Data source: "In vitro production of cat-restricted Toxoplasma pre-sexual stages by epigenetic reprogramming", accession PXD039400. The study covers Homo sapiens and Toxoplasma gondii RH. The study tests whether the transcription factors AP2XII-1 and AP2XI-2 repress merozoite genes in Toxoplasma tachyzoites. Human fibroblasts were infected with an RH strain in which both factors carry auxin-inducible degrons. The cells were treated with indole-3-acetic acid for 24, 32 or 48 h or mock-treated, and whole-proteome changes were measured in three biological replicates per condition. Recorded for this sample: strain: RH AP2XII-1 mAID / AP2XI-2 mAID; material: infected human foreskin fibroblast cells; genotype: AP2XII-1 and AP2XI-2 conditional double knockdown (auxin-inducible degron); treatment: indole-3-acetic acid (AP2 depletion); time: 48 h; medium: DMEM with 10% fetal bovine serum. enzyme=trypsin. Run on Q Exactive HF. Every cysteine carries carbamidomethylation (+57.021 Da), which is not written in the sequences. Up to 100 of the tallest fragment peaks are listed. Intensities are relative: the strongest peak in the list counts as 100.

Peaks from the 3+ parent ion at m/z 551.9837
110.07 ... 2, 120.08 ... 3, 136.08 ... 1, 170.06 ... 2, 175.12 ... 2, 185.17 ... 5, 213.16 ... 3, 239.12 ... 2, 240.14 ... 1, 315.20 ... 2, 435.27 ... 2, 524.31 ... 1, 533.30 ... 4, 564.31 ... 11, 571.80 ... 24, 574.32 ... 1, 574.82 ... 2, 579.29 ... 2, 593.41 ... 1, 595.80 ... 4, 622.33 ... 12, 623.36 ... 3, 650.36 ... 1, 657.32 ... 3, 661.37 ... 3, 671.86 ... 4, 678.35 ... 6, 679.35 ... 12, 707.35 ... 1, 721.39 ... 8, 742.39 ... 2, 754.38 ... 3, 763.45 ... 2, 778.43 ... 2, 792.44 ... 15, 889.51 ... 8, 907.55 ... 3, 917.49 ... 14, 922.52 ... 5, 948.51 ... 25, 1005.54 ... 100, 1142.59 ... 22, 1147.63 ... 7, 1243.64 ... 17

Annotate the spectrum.
ion	m/z
H immonium	110.07
F immonium	120.08
y(1)	175.12
a(2)	185.17
b(2)	213.16
TH internal	239.12
y(3)	435.27
y(4)	564.31
y(10)++	571.80
y(11)++	622.33
y(12)++	671.86
y(5)	679.35
y(13)++	721.39
b(8)	763.45
y(6)	792.44
y(8)	948.51
y(9)	1005.54
y(10)	1142.59
y(11)	1243.64

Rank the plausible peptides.
VLVVTHGGVLDELFR (99%)

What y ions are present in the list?
y1, y3, y4, y5, y6, y8, y9, y10, y11, y12 and y13.

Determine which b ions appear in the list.
b2 and b8.